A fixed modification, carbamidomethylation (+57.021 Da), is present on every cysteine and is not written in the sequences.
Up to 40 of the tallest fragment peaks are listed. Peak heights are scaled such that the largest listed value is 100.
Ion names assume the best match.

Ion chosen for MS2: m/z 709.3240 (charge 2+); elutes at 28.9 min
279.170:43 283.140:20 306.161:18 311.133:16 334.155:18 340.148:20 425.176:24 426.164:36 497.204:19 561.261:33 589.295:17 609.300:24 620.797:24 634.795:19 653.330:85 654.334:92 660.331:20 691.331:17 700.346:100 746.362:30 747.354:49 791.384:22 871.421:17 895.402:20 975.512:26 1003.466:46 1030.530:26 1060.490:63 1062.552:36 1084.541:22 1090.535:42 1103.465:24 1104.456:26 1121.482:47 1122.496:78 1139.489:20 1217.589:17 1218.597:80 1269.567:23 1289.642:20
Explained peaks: y2 279.170, y6 691.331, y9 1003.466, y10 1060.490, b11 1139.489, b3-H2O 340.148, b11-H2O 1121.482
Top candidate: EDLGPTNHGMSLF
Match confidence: very likely
Close rivals: -
PTMs: none; Molecular formula: C61H92N16O21S; Calculated monoisotopic mass: 1416.6344 Da; Bond coverage: 4 of 12; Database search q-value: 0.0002; Protein: non-specific serine/threonine protein kinase (MXAN_4841, Q1D2X1); Residues: 47-59; Protein's organism: Myxococcus xanthus; Cleavage: one end was not made by the enzyme; Order not shown by the fragments: E1-L3, P5-N7, H8-S11, L12-F13

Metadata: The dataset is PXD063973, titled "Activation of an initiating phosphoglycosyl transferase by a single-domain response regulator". Organism(s): Myxococcus xanthus DK 1622. Recorded for this sample: strain: DK1622 background; material: cells. Digestion was done with trypsin. Mass spectrometer: Orbitrap Exploris 480. Fragmentation method: HCD.